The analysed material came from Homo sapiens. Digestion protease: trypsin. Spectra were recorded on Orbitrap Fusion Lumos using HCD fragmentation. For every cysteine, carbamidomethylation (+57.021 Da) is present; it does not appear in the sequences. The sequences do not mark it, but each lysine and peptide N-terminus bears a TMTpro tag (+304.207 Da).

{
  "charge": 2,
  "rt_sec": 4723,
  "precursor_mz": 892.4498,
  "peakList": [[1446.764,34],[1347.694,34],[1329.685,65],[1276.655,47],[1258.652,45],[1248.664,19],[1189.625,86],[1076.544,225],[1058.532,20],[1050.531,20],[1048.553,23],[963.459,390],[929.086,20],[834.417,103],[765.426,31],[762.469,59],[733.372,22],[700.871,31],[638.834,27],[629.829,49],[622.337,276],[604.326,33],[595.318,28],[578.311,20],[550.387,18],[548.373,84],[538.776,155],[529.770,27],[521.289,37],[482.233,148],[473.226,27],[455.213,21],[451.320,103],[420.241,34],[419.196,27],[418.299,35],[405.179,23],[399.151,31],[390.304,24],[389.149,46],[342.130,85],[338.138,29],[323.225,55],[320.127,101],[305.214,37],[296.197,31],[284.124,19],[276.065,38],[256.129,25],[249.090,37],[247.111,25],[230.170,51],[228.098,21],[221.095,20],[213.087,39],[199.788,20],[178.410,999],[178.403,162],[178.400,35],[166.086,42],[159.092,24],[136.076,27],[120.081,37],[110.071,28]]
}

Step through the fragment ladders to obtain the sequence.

The neutral mass calculated from the precursor m/z 892.4498 and charge 2+ is 1782.885 Da.

b-ion series, N-terminus onward, starting at 1.007 (a proton):
b1 420.241: +419.234 = D with the terminal +304.21
b2 521.289: +101.048 = T
b3 622.337: +101.048 = T
b5 834.417: +212.080 = a gap, perhaps D + P
b6 963.459: +129.042 = E
b7 1076.544: +113.085 = L/I
b8 1189.625: +113.081 = L/I
b9 1276.655: +87.030 = S
b10 1347.694: +71.039 = A
b11 1446.764: +99.070 = V
Interval from the last b ion to the full peptide (MH+ less H2O): 319.12 = a stretch of undetermined residues

Combined: DTT[212.080]ELLSAV[319.12]. These steps give only the mass of each gap. Each L may be isoleucine.

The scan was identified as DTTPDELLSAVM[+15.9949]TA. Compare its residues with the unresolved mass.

Gap 212.080 -> PD (212.080)
Gap 319.12 -> M[+15.9949]TA (319.120)
Calculated mass 1782.888 Da; observed 1782.885 Da.

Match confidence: 99%
Assigned peaks: b6 (963.46); b3 (622.34); b7 (1076.54); b5 (834.42); y3-H2O (320.13); b8 (1189.63); internal PDE (342.13); b10-H2O (1329.69); b9 (1276.66); b9-H2O (1258.65); b2 (521.29); cleaved tag (305.21); b10 (1347.69); b11 (1446.76); b1 (420.24); b3-H2O (604.33); y3 (338.14); y4-H2O (419.20); a7 (1048.55); internal SAVM[+15.9949] (405.18); internal PDEL (455.21); b7-H2O (1058.53); a9 (1248.66)